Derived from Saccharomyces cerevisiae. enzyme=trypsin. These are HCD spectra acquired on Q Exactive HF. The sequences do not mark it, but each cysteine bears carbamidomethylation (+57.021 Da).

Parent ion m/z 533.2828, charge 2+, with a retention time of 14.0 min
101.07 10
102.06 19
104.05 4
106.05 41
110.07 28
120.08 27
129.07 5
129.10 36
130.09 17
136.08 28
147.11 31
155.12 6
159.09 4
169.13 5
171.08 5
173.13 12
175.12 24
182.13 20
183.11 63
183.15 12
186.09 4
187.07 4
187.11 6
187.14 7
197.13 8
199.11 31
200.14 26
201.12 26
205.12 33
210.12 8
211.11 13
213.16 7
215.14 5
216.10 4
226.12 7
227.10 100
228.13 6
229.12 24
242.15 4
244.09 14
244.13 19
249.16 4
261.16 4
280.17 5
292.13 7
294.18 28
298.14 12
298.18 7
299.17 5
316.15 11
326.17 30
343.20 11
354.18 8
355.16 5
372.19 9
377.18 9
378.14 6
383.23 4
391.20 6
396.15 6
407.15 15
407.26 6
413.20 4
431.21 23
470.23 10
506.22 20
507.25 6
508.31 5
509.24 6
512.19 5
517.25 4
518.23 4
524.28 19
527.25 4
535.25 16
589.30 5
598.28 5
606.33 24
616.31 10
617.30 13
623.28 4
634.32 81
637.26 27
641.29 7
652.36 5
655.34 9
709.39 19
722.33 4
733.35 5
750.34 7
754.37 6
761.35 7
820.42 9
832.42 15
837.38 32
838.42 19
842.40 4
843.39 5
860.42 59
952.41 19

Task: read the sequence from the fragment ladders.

At charge 2+, a precursor m/z of 533.2828 gives a neutral mass of 1064.551 Da.

y ions: C-terminus first, starting mass water plus a proton (19.018):
y1 147.11: +128.09 = K
y2 294.18: +147.07 = F
y3 407.26: +113.08 = L/I
y4 508.31: +101.05 = T
y6 652.36: +144.05 = a gap consistent with G + S
y7 709.39: +57.03 = G
y8 838.42: +129.03 = E
Subtracting the last y ion from MH+: 227.14 = a gap consistent with A + R, or L/I + N, or Q + V

These steps get as far as [gap 227.14]EG[gap 144.05]TLFK, leaving the gaps open. Mass does not tell L from I, so L stands for either.

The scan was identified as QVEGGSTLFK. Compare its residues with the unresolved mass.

Gap 227.14 -> QV (227.127)
Gap 144.05 -> GS (144.053)
Peptide mass: 1064.550 Da (calculated).

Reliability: 0.99
Fragment assignments:
147.11,y1
294.18,y2
407.26,y3
508.31,y4
298.18,y5²⁺
652.36,y6
709.39,y7
838.42,y8
228.13,b2
129.10,y1-H2O
130.09,y1-NH3
820.42,y8-H2O
210.12,b2-H2O
211.11,b2-NH3
641.29,b7-H2O
754.37,b8-H2O
101.07,a1
200.14,a2
524.28,parent-H2O²⁺
102.06,immonium E
120.08,immonium F